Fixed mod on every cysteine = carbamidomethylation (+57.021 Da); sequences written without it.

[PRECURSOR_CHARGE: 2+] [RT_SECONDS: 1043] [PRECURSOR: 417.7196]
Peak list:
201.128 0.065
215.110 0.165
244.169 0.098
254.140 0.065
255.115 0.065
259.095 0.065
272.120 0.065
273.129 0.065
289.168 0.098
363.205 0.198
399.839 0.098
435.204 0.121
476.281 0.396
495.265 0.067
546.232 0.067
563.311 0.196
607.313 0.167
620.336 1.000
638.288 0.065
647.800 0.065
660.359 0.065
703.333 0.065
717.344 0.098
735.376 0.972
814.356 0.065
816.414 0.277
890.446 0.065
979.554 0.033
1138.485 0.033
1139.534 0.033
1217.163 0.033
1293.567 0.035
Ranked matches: {"VDGSLSTR": "almost certain"}
Modified residues: none
Theoretical neutral mass: 833.4243 Da
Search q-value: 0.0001
Precursor neutral mass: 833.425 Da
Residues whose order the peaks leave open: S6-R8
Peak annotations: 620.34 = y6, 735.38 = y7, 476.28 = y4, 363.21 = y3, 563.31 = y5, 717.34 = y7-18, 272.12 = b3

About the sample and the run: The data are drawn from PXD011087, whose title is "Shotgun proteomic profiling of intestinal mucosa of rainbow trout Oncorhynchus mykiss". The sample material stems from Oncorhynchus mykiss. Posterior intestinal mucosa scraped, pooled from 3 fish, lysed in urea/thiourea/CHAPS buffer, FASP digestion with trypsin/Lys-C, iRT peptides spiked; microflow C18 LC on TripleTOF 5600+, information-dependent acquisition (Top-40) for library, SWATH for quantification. Peptides were generated by digestion with trypsin. MS/MS acquired on TripleTOF 5600.